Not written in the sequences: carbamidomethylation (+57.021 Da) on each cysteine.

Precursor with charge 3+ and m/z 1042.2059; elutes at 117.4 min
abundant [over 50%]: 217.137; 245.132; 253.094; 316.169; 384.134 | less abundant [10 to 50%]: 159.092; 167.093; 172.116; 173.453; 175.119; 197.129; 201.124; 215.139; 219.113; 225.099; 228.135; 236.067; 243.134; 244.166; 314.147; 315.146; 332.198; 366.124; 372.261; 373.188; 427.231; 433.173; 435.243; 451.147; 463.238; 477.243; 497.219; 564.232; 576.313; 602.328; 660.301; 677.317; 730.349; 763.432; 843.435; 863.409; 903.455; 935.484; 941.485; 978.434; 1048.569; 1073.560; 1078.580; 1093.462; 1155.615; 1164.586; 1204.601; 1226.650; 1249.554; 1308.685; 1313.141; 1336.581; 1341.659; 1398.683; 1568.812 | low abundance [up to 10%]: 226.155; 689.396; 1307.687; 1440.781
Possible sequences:
- MIAFIGGAQINPYGDLNSTIIGDDYIKPK [fairly high, 90%]
Modifications: none; Elemental formula: C142H222N34O43S; Precursor mass error: +0.3 ppm; Share of listed intensity explained: 35%; Cleavages seen: 8 of 28; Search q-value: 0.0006; Neutral mass: 3123.596 Da
Peak identities:
316.169 b(3)
217.137 a(2)
245.132 b(2)
935.484 y(8)
244.166 y(2)
1048.569 y(9)
463.238 b(4)
332.198 IAF internal
372.261 y(3)
435.243 a(4)
660.301 PYGDLN internal
433.173 PYGD internal
314.147 GGAQ internal
228.135 IGG internal
427.231 AQIN internal
763.432 y(6)
451.147 GDDY internal
226.155 y(2)-18
Likely also present: EIEILNTCDTLPFQISGVDDNLSENMR (3+), giving y(1) 175.119, b(2) 243.134, y(7) 863.409, y(8) 978.434, y(9) 1093.462, y(11) 1249.554, y(12) 1336.581

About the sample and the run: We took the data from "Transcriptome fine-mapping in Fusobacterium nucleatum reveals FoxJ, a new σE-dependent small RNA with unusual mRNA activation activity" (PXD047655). In terms of species, the sample is from Fusobacterium nucleatum subsp. nucleatum ATCC 23726. Sample conditions: strain: ATCC 23726; material: cells; genome: NZ_CP028109.1. The protein sample was treated with trypsin for digestion. Tandem mass spectra were obtained on Orbitrap Fusion by means of HCD fragmentation.